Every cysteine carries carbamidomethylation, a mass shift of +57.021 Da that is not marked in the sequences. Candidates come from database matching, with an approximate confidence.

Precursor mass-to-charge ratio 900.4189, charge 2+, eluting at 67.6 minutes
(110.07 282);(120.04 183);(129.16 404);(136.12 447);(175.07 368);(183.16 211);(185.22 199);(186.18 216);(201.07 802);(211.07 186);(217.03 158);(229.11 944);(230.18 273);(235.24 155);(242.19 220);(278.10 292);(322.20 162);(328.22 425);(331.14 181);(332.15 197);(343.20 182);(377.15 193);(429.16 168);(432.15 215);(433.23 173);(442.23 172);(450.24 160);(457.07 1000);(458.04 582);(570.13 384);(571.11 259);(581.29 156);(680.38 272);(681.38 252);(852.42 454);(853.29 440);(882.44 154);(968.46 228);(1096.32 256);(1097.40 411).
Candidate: EVVYNVEDGDVMQFR, 0.99
PTMs: none; Theoretical neutral mass: 1798.8196 Da; Intensity explained: 38%; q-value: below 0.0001; Source protein: Uncharacterized protein (SPN3US_0108, G5DEK1); Position in protein: 12-26; Species: Salmonella phage; Measured neutral mass: 1798.823 Da; Residues whose order the peaks leave open: E1-V2, Y4-D8, G9-D10
Fragment annotation: imm. F 120.04, imm. Y 136.12, y1 175.07, a2 201.07, b2-H2O 211.07, b2 229.11, y2 322.20, b3 328.22, y3-H2O 432.15, y3 450.24, y4 581.29, y5 680.38, y7 852.42

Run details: In terms of species, the sample is from Salmonella phage SPN3US. Recorded for this sample: material: cells; medium: M9CA medium with glucose. For digestion, trypsin was used. Instrument = Orbitrap Fusion Lumos. Fragments were measured at unit resolution, so match them within 0.5 m/z.